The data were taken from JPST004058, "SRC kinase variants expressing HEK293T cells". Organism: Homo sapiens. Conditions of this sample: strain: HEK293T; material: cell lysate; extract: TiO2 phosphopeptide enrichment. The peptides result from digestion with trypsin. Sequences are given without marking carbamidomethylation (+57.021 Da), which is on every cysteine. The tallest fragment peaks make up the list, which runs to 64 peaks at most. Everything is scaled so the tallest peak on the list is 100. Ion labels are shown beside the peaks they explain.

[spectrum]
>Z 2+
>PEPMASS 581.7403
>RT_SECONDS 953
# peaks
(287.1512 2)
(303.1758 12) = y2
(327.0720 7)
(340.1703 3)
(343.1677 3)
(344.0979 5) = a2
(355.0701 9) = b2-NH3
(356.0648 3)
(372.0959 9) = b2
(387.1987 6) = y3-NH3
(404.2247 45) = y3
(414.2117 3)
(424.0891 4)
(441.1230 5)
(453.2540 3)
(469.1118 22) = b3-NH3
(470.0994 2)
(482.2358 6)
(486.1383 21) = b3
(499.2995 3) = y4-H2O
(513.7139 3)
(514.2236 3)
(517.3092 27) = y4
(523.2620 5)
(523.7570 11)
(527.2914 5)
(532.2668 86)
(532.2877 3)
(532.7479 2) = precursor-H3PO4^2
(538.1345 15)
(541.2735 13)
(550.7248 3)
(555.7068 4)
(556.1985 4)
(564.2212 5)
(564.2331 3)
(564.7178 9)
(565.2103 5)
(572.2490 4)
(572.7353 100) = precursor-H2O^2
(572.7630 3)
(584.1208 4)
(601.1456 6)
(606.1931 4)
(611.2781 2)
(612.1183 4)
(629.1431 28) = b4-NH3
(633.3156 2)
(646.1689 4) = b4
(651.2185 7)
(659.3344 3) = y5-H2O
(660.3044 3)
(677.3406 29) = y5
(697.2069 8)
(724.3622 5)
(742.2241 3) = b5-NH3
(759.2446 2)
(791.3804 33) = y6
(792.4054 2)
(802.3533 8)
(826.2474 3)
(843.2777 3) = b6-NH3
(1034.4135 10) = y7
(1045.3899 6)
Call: QY(ph)NCLTQR
Certainty: 0.99
Elemental formula: C44H72N15O18PS | Mass error: +1.9 ppm | Explained intensity: 57% | Bonds covered: 6 of 7 | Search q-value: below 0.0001 | Source protein: Probable U3 small nucleolar RNA-associated protein 11 (UTP11, Q9Y3A2) | Position in protein: 198-205 | Order not shown by the fragments: Q7-R8